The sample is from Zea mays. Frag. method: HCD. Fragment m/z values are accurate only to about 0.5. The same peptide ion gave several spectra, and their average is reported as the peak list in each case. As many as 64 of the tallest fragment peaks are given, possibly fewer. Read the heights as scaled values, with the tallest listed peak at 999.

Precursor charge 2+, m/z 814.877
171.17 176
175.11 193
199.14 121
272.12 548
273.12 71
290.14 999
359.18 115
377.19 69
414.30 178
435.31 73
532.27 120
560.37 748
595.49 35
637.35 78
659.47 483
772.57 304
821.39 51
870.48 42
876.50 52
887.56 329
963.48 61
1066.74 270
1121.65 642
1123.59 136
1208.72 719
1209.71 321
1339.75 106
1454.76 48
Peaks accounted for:
560.37  y5+
659.47  y6+ +V
772.57  y7+ +I
887.56  y8+ +D
1121.65  y10+ +FS
1208.72  y11+ +S
1339.75  y12+ +M
175.11  b2+ +SS
290.14  b3+ +D
870.48  y8-NH3+
435.31  y8-H2O++
272.12  b3-H2O+
637.35  b6-H2O+
1209.71  y11+ isotope
Assignment: SSDMSFSDIVAQDVK
Match probability: 99%
Modified residues: none | Elemental formula: C68H109N17O27S | Intensity explained: 79% | Residues the ladder does not order: F6-S7, A11-K15